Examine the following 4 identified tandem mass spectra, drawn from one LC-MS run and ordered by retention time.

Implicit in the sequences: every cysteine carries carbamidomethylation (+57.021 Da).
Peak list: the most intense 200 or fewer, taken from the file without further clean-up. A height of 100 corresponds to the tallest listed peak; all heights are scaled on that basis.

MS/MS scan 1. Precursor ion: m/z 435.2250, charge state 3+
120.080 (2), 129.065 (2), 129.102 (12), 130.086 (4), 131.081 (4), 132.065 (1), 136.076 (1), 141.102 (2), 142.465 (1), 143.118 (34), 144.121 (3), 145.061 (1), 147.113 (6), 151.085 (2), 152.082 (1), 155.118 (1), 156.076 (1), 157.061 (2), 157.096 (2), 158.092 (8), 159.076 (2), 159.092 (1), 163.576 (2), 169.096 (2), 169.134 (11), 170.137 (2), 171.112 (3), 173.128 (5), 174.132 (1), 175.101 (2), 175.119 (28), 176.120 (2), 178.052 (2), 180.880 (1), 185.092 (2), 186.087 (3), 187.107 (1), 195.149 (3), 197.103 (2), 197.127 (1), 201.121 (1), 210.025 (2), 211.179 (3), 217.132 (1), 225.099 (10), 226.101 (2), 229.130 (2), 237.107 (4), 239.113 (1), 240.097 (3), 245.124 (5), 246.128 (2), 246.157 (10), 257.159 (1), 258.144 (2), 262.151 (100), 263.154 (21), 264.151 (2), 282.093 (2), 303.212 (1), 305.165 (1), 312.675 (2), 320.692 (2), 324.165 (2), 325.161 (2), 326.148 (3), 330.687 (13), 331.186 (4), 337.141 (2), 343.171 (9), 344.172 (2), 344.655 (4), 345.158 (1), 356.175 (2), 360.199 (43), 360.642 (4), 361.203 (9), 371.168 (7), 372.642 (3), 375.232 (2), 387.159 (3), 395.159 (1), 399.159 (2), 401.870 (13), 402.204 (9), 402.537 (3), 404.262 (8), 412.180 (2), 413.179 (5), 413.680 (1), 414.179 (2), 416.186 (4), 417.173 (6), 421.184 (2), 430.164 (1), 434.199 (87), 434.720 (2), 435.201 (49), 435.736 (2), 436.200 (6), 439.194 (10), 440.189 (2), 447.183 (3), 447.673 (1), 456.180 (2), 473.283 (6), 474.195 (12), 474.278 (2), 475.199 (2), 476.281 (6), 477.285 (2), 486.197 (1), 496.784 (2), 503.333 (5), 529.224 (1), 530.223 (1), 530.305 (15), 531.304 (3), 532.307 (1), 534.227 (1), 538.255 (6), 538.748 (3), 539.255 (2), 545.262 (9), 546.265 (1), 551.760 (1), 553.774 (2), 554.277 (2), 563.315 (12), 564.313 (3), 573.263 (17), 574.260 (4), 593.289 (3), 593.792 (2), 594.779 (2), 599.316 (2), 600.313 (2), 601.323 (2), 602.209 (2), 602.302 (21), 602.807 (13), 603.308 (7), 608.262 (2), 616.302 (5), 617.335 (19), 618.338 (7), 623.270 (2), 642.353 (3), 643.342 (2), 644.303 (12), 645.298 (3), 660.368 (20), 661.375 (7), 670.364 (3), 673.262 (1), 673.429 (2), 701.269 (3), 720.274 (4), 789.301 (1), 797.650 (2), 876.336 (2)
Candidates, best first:
1. RDDSVAPSTTVR - 99%
Mass error: +0.3 ppm
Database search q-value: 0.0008
Protein match: Hephaestin (cp, A0A8C4EIT7)
Protein positions: 149-160
Fragment matches: [(158.092, "y1-NH3"), (175.119, "y1"), (176.120, "y1 13C"), (257.159, "y2-NH3"), (258.144, "internal SVA"), (330.687, "y6++"), (331.186, "y6++ 13C"), (375.232, "y3"), (387.159, "b3"), (456.180, "b4-H2O"), (474.195, "b4"), (475.199, "b4 13C"), (476.281, "y4"), (477.285, "y4 13C"), (563.315, "y5"), (573.263, "b5"), (616.302, "a6"), (642.353, "y6-H2O"), (643.342, "y6-NH3"), (644.303, "b6"), (660.368, "y6"), (661.375, "y6 13C")]

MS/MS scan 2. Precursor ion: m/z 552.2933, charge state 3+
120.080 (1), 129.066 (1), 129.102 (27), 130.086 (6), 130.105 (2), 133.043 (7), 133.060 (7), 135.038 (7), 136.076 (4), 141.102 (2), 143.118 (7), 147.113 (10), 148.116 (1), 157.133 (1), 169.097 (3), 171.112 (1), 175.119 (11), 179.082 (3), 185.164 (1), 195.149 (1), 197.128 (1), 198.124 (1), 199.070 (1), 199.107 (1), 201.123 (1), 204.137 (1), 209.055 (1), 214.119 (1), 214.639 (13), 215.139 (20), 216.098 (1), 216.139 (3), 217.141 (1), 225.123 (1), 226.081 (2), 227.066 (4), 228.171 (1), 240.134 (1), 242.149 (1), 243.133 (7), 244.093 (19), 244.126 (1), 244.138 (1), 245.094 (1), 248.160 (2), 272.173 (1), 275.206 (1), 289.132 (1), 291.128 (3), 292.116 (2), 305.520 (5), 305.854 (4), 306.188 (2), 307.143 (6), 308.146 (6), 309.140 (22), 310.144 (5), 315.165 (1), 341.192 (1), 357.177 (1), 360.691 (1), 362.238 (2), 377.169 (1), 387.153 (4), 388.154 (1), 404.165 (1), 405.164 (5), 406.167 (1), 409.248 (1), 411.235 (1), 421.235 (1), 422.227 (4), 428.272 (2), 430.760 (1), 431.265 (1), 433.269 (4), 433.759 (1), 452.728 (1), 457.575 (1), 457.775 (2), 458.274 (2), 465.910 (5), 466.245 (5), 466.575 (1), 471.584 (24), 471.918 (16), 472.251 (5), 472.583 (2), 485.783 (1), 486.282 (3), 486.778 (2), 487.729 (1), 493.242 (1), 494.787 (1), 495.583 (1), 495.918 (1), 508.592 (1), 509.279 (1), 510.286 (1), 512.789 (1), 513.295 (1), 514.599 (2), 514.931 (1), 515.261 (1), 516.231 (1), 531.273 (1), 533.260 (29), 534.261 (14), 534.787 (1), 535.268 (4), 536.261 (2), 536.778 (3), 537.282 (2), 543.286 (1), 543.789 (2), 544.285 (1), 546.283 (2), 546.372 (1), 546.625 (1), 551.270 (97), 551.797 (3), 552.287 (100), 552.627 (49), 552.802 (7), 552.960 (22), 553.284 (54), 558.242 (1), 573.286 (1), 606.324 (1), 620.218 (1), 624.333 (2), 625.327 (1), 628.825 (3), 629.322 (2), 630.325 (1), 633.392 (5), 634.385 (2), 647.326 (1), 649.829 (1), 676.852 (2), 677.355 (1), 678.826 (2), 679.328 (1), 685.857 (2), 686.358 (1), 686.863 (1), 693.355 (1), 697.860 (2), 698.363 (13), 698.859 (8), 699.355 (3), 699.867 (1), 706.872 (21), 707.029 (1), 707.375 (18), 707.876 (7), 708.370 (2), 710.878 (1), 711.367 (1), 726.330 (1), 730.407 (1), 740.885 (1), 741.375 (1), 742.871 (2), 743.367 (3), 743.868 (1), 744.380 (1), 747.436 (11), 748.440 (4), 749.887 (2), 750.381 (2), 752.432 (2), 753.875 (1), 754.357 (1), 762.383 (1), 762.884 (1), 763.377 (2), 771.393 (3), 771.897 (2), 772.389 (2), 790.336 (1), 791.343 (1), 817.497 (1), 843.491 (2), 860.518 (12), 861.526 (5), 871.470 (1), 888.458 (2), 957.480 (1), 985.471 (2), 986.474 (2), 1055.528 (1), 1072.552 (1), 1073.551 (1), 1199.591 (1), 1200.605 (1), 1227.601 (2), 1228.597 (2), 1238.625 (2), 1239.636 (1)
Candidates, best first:
1. LEPSRPAPSYEPRR - 90%
Mass error: -0.4 ppm
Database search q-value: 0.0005
Protein match: Complement component c3-1 (C3, F8R8R0)
Protein positions: 556-569
Fragment matches: [(136.076, "immonium Y"), (175.119, "y1"), (214.639, "y3++"), (215.139, "a2"), (225.123, "b2-H2O"), (243.133, "b2"), (244.138, "b2 13C"), (341.192, "internal PSR"), (360.691, "y5++"), (428.272, "y3"), (471.584, "y12+++"), (471.918, "y12+++ 13C"), (472.251, "y12+++ 13C2"), (472.583, "y12+++ 13C3"), (509.279, "internal PSRPA"), (514.599, "y13+++"), (514.931, "y13+++ 13C"), (515.261, "y13+++ 13C2"), (536.778, "y9++"), (537.282, "y9++ 13C"), (649.829, "y11-NH3++"), (697.860, "y12-H2O++"), (698.363, "y12-NH3++"), (698.859, "y12-NH3++ 13C"), (699.355, "y12-NH3++ 13C2"), (706.872, "y12++"), (707.375, "y12++ 13C"), (707.876, "y12++ 13C2"), (740.885, "b13++"), (762.383, "y13-H2O++"), (762.884, "y13-H2O++ 13C"), (771.393, "y13++"), (771.897, "y13++ 13C"), (957.480, "y8-H2O"), (1055.528, "y9-NH3"), (1072.552, "y9"), (1073.551, "y9 13C"), (1227.601, "b11"), (1228.597, "b11 13C")]

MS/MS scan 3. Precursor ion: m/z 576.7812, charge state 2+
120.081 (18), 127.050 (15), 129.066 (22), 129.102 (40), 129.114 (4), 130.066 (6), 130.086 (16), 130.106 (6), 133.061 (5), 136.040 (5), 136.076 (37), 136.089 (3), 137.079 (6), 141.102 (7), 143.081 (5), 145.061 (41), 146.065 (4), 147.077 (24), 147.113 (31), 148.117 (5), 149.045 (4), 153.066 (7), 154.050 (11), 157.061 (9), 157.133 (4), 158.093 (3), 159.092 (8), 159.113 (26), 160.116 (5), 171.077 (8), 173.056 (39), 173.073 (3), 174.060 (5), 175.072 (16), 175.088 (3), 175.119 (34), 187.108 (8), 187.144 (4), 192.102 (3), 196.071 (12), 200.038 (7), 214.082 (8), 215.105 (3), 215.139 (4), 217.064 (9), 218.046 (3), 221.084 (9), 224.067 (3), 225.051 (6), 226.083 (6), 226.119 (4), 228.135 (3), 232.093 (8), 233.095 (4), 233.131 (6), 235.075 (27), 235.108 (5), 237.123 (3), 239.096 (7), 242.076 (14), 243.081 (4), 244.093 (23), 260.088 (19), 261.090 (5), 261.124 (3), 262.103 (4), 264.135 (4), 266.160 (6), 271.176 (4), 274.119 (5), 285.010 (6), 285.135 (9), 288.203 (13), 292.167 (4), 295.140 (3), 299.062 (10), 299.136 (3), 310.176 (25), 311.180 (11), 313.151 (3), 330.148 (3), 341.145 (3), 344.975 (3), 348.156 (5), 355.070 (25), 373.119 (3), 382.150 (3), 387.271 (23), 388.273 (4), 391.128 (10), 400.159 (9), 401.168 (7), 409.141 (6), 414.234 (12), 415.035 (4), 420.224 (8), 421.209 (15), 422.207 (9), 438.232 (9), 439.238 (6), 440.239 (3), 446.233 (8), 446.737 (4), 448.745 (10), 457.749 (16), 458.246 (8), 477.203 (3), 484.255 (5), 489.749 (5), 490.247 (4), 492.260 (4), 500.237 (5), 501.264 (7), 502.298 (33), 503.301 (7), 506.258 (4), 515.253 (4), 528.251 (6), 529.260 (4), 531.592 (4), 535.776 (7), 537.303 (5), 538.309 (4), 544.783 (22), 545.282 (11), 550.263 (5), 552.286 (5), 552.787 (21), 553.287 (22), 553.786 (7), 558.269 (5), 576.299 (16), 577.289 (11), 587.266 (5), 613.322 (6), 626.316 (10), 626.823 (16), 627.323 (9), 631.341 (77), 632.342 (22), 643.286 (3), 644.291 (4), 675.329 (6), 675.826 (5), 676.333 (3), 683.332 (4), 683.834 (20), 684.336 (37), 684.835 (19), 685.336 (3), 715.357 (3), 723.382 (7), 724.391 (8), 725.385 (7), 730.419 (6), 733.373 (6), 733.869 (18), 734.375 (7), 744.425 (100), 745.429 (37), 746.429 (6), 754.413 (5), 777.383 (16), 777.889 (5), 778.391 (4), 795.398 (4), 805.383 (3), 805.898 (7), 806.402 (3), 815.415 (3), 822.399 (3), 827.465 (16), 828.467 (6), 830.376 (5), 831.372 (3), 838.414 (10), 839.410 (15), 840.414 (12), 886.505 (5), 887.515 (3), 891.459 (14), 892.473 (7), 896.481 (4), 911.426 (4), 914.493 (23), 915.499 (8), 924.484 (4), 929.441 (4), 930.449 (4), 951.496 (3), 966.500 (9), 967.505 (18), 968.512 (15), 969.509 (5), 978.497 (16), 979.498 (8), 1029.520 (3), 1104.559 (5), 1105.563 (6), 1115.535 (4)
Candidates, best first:
1. SSSM[+15.9949]LEDVLR - 99%
Mass error: -1.2 ppm
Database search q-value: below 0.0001
Fragment matches: [(129.114, "immonium R"), (147.077, "a2"), (157.061, "b2-H2O"), (158.093, "y1-NH3"), (175.072, "b2"), (175.119, "y1"), (244.093, "b3-H2O"), (262.103, "b3"), (271.176, "y2-NH3"), (288.203, "y2"), (330.148, "internal SM[+15.9949]L-H2O"), (348.156, "internal SM[+15.9949]L"), (387.271, "y3"), (388.273, "y3 13C"), (391.128, "b4-H2O"), (409.141, "b4"), (414.234, "y7-CH4SO++"), (446.233, "y7++"), (446.737, "y7++ 13C"), (457.749, "y8-CH4SO++"), (477.203, "internal SM[+15.9949]LE"), (489.749, "y8++"), (490.247, "y8++ 13C"), (502.298, "y4"), (503.301, "y4 13C"), (544.783, "prec-CH4SO++"), (545.282, "prec-CH4SO++ 13C"), (587.266, "b6-CH4SO"), (631.341, "y5"), (632.342, "y5 13C"), (744.425, "y6"), (745.429, "y6 13C"), (746.429, "y6 13C2"), (827.465, "y7-CH4SO"), (828.467, "y7-CH4SO 13C"), (891.459, "y7"), (914.493, "y8-CH4SO"), (915.499, "y8-CH4SO 13C"), (978.497, "y8"), (979.498, "y8 13C")]
Likely co-fragmented peptide: DGSVDFHKDWVQYK/3 at m/z 575.27, with y1 147.113, b2 173.056, b3 260.088, y2 310.176, y3 438.232, y4 537.303, y5 723.382, y6 838.414, y7 966.500

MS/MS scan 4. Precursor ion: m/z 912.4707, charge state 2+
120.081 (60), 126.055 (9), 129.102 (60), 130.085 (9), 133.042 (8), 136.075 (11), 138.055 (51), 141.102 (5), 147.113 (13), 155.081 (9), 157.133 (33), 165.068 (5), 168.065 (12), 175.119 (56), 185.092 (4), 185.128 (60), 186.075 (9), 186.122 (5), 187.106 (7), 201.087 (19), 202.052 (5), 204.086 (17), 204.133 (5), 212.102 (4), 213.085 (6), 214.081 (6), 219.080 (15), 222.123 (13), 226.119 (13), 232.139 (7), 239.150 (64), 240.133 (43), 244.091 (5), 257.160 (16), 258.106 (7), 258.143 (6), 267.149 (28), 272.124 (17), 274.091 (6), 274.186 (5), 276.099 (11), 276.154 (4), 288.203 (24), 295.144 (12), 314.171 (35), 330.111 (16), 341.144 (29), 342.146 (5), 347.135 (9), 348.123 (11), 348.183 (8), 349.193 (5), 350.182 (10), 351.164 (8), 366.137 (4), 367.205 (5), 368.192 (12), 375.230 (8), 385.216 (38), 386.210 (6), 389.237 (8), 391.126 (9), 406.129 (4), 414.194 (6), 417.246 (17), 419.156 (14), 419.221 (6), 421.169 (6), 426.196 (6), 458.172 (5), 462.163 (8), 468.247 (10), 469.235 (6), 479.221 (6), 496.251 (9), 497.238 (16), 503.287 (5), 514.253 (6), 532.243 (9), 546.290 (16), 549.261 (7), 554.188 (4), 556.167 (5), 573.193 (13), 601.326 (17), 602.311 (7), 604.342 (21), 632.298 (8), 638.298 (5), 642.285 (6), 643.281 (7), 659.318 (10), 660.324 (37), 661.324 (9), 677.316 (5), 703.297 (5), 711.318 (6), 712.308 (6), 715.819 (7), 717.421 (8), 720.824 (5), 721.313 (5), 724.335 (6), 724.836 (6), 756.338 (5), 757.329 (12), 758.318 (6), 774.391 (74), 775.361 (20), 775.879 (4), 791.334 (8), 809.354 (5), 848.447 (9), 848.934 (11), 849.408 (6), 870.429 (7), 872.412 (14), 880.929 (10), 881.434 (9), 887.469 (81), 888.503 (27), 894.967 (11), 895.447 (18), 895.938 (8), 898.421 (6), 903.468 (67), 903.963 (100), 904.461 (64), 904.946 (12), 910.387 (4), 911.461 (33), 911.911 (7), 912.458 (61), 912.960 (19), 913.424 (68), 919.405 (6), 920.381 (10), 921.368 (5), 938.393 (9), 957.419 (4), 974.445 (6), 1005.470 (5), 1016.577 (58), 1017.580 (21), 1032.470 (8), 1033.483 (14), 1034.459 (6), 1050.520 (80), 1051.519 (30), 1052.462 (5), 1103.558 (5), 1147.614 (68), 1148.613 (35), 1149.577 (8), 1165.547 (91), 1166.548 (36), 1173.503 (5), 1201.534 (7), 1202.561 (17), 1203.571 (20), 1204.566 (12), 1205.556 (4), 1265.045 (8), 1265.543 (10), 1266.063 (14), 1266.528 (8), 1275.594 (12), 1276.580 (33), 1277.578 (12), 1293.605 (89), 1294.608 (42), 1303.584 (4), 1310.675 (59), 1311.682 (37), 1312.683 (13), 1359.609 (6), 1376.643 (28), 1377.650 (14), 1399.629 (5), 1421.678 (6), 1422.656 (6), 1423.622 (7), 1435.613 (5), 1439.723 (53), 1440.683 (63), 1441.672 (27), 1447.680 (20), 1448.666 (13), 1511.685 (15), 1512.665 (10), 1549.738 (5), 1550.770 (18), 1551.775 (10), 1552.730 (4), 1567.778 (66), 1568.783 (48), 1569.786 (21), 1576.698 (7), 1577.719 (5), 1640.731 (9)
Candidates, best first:
1. QKQEYMELGLTQTVR - 99%
Mass error: +1.2 ppm
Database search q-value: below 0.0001
Protein match: Carboxylic ester hydrolase (ces3, A0A8C4HKP1)
Protein positions: 513-527
Fragment matches: [(136.075, "immonium Y"), (175.119, "y1"), (239.150, "b2-H2O"), (240.133, "b2-NH3"), (257.160, "b2"), (274.186, "y2"), (367.205, "b3-H2O"), (368.192, "b3-NH3"), (375.230, "y3"), (385.216, "b3"), (421.169, "internal QEY"), (496.251, "b4-H2O"), (497.238, "b4-NH3"), (503.287, "y4"), (514.253, "b4"), (604.342, "y5"), (659.318, "b5-H2O"), (677.316, "b5"), (717.421, "y6"), (775.879, "b13++"), (791.334, "b6-NH3"), (848.447, "y14++"), (903.468, "prec-H2O++"), (903.963, "prec-NH3++"), (904.461, "prec-NH3++ 13C"), (919.405, "b7-H2O"), (920.381, "b7-NH3"), (1016.577, "y9"), (1017.580, "y9 13C"), (1032.470, "b8-H2O"), (1033.483, "b8-NH3"), (1147.614, "y10"), (1148.613, "y10 13C"), (1203.571, "b10-NH3"), (1204.566, "b10-NH3 13C"), (1310.675, "y11"), (1311.682, "y11 13C"), (1312.683, "y11 13C2"), (1439.723, "y12"), (1550.770, "b13"), (1551.775, "b13 13C"), (1567.778, "y13"), (1568.783, "y13 13C"), (1569.786, "y13 13C2")]
Likely co-fragmented peptide: IAEAM[+15.9949]QDYLNNEEIR/2 at m/z 912.92, with b2 185.128, y2 288.203, b3 314.171, y3 417.246, b5 532.243, y4 546.290, b8 938.393, y8 1050.520, y9 1165.547, y10 1293.605, y12 1511.685, y13 1640.731

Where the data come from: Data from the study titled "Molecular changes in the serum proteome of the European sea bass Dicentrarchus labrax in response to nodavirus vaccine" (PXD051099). Species: Dicentrarchus labrax. The study characterises the serum proteome of European sea bass by shotgun proteomics and compares serum from fish vaccinated against red-spotted grouper nervous necrosis nodavirus (RGNNV) with serum from unvaccinated fish. Conditions of this sample: material: blood serum. Protein digestion was performed with trypsin. Run on Orbitrap Exploris 480.